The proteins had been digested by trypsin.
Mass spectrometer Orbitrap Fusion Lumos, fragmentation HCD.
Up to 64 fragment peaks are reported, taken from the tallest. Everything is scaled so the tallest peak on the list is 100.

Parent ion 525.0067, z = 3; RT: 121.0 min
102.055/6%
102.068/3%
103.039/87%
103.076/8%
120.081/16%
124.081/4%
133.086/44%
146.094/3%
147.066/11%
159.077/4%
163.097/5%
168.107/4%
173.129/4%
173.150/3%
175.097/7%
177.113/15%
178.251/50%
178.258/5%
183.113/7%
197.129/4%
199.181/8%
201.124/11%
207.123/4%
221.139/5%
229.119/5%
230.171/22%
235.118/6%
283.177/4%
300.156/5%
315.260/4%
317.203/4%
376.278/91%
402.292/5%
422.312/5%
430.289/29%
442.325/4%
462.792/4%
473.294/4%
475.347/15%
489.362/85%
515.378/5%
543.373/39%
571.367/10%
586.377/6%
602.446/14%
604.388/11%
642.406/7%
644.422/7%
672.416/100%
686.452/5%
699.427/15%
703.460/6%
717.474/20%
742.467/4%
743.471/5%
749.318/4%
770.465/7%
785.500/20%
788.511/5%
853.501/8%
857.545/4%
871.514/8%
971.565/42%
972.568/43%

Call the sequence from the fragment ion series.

Precursor m/z = 525.0067, charge = 3+, neutral mass = 1571.998 Da.

y series, reading in from the C-terminus, initial value water plus a proton (19.018):
y1 376.278: +357.260 = K(+229.16)
y2 489.362: +113.084 = L/I
y3 602.446: +113.084 = L/I
y4 717.474: +115.028 = D
y5 788.511: +71.037 = A
How far from the last y ion to MH+? 784.49 = a stretch that the mass alone does not identify

b ions in order from the N-terminus, measured from a proton (1.007):
b1 317.203: +316.196 = S with the terminal +229.16
b2 430.289: +113.086 = L/I
b3 543.373: +113.084 = L/I
b4 672.416: +129.043 = E
b5 785.500: +113.084 = L/I
b ion 971.565: +186.065 = maybe W, or A + D, or E + G; order not shown
MH+ - H2O - last b ion: 583.43 = a stretch that the mass alone does not identify

The peptide that matches is [TMT6plex]-SLIELADIIK[TMT6plex], with a calculated mass of 1571.990 Da. These steps cannot tell L from I.

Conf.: 99%
Assignments: 376.28 y1 +K[TMT6plex] | 489.36 y2 +I | 602.45 y3 +I | 717.47 y4 +D | 788.51 y5 +A | 317.20 b1 +[TMT6plex]-S | 430.29 b2 +L | 543.37 b3 +I | 672.42 b4 +E | 785.50 b5 +L | 971.57 b7 +AD | 402.29 a2 | 515.38 a3 | 644.42 a4 | 201.12 int DI-28 | 229.12 int DI | 300.16 int LAD | 102.06 imm E | 230.17 intact tag | 972.57 b7 iso1